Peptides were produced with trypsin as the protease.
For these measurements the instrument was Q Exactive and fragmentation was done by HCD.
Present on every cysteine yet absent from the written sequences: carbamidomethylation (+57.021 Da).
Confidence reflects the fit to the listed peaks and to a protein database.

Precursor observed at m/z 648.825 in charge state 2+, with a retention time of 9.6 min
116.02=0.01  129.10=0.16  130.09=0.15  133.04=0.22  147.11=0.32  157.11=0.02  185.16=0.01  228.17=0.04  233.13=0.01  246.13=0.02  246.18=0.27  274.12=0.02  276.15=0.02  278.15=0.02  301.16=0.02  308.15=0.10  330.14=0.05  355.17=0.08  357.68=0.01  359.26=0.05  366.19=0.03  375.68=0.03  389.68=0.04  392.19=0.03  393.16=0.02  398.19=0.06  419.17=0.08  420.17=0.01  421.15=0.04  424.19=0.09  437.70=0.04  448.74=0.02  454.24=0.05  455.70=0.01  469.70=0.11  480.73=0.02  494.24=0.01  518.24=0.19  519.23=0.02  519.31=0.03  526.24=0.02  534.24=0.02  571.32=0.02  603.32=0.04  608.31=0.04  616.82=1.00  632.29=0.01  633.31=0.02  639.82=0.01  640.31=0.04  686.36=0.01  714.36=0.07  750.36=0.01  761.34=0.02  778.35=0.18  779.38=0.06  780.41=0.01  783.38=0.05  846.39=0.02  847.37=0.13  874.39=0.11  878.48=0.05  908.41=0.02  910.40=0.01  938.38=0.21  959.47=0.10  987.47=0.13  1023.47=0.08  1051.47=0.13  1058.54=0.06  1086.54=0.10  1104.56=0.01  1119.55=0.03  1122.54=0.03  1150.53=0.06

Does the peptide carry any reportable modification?
Affirmative: oxidation on M2.

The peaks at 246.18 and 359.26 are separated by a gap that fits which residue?
Subtraction gives 113.08, which matches the residue mass of leucine or isoleucine (L/I) (113.08).

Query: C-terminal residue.
Lysine, K.

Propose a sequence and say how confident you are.
RM(+15.99)DVPYCIVK
Probability correct: 0.99
Not ruled out: -

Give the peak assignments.
mz,ion
129.10,y1-H2O
130.09,y1-NH3
133.04,immonium C(cam)
147.11,y1
228.17,y2-H2O
246.18,y2
276.15,a2
308.15,b5^2
355.17,b3-CH4SO
359.26,y3
389.68,b6^2
419.17,b3
421.15,int. PYC
454.24,b4-CH4SO
469.70,b7^2
518.24,b4
526.24,b8^2
534.24,int. PYCI
616.82,precursor-CH4SO^2
633.31,int. PYCIV
639.82,precursor-H2O^2
640.31,precursor-NH3^2
714.36,b6-CH4SO
750.36,a6
778.35,b6
874.39,b7-CH4SO
878.48,y7
938.38,b7
987.47,b8-CH4SO
1023.47,a8
1051.47,b8
1086.54,b9-CH4SO
1122.54,a9
1150.53,b9

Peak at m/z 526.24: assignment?
m/z 526.24 corresponds to b8^2, i.e. the first 8 residues (RMDVPYCI), charge 2+.

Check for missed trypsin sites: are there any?
1 (after R1).

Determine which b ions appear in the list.
b3, b4, b5, b6, b7, b8 and b9.